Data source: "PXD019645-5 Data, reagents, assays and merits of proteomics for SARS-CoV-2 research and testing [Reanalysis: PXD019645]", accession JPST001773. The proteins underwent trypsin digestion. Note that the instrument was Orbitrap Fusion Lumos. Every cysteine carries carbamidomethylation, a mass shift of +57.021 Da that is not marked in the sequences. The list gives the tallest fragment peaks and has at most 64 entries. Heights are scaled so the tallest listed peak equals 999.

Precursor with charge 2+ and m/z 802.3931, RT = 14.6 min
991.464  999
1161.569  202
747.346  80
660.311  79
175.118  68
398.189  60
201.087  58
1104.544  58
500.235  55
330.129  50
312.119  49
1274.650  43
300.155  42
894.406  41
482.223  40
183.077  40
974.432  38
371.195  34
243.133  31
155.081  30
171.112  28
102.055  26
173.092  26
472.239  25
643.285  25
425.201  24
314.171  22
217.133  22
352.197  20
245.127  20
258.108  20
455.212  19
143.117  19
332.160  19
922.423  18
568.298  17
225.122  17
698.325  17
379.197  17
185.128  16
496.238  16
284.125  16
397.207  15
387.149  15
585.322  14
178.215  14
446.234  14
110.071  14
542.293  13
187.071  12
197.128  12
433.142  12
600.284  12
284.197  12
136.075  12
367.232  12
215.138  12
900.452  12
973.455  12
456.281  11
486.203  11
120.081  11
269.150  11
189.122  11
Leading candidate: EAELGLPFSPLCDR [near certain]
PTMs: only the fixed ones; Calculated mass: 1602.7712 Da; Precursor mass error: +0.3 ppm; Matched intensity: 83%; Backbone bonds with an ion: 9 of 13
Fragment matches: y1 +R at 175.118 | y5 at 660.311 | y6 +S at 747.346 | y7 +F at 894.406 | y8 +P at 991.464 | y8++ at 496.238 | y9 +L at 1104.544 | y10 +G at 1161.569 | y11 +L at 1274.650 | b2 +EA at 201.087 | b3 +E at 330.129 | b5 +LG at 500.235 | y3-NH3 at 433.142 | y5-NH3 at 643.285 | y8-H2O at 973.455 | y8-NH3 at 974.432 | b2-H2O at 183.077 | b3-H2O at 312.119 | b4-H2O at 425.201 | b5-H2O at 482.223 | a1 at 102.055 | a2 at 173.092 | a5 at 472.239 | internal-LG-CO at 143.117 | internal-LG at 171.112 | internal-EL-CO at 215.138 | internal-PF-CO at 217.133 | internal-EL-H2O at 225.122 | internal-EL at 243.133 | internal-PF at 245.127 | internal-LGL at 284.197 | internal-ELG at 300.155 | internal-AEL at 314.171 | internal-PFS at 332.160 | internal-PLCD at 486.203 | internal-PFSPL at 542.293 | imm F at 120.081